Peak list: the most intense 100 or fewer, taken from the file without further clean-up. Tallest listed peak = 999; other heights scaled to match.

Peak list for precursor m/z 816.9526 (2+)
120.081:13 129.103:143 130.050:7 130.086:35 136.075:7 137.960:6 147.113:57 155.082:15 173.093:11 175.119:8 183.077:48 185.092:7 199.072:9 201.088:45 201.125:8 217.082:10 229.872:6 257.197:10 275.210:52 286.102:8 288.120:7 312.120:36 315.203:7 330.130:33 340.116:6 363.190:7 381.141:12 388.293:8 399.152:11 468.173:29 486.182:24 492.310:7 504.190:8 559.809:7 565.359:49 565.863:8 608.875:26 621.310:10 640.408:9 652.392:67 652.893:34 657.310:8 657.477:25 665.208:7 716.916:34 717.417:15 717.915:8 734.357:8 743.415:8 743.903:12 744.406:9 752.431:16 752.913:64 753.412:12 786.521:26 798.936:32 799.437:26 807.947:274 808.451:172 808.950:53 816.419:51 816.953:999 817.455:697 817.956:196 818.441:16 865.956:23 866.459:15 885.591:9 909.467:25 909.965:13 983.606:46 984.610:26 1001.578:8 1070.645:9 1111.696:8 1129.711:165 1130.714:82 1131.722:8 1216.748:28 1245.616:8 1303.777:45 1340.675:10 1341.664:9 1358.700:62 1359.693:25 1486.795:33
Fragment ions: 147.11 [y(1)], 275.21 [y(2)], 388.29 [y(3)], 657.48 [y(5)], 786.52 [y(6)], 885.59 [y(7)], 1129.71 [y(9)], 565.36 [y(9)^2], 1216.75 [y(10)], 608.88 [y(10)^2], 1303.78 [y(11)], 652.39 [y(11)^2], 716.92 [y(12)^2], 752.43 [y(13)^2], 201.09 [b(2)], 330.13 [b(3)], 504.19 [b(5)], 1245.62 [b(11)], 1358.70 [b(12)], 1486.80 [b(13)], 743.90 [b(13)^2], 129.10 [y(1)-H2O], 130.09 [y(1)-NH3], 257.20 [y(2)-H2O], 1111.70 [y(9)-H2O], 183.08 [b(2)-H2O], 312.12 [b(3)-H2O], 399.15 [b(4)-H2O], 486.18 [b(5)-H2O], 173.09 [a(2)], 807.95 [prec-H2O^2], 816.95 [prec^2], 185.09 [int(SP)], 199.07 [int(ES-H2O)], 217.08 [int(ES)], 288.12 [int(AES)], 120.08 [imm. F], 565.86 [y(9)^2+i], 652.89 [y(11)^2+i], 717.42 [y(12)^2+i], 717.92 [y(12)^2+2i], 744.41 [b(13)^2+i], 808.45 [prec-H2O^2+i], 808.95 [prec-H2O^2+2i], 817.46 [prec^2+i], 817.96 [prec^2+2i], 1130.71 [y(9)+i], 1131.72 [y(9)+2i], 1359.69 [b(12)+i]
Proposed sequence: EAESSPFVERLLKK, 99%
Chemical formula: C73H121N19O23 | Theoretical neutral mass: 1631.8883 Da | Mass error: +1.5 ppm | Matched intensity: 87% | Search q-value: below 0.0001 | Species: Mus musculus | Order not fixed by the main ion series: P6-F7, R10-L11

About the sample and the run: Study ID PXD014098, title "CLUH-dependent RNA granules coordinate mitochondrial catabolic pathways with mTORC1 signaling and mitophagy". Species: Mus musculus. Sample details: material: primary hepatocytes; genotype: liver-specific Cluh knockout. For digestion, trypsin was used. The measurements used Q Exactive as the mass spectrometer and HCD for fragmentation.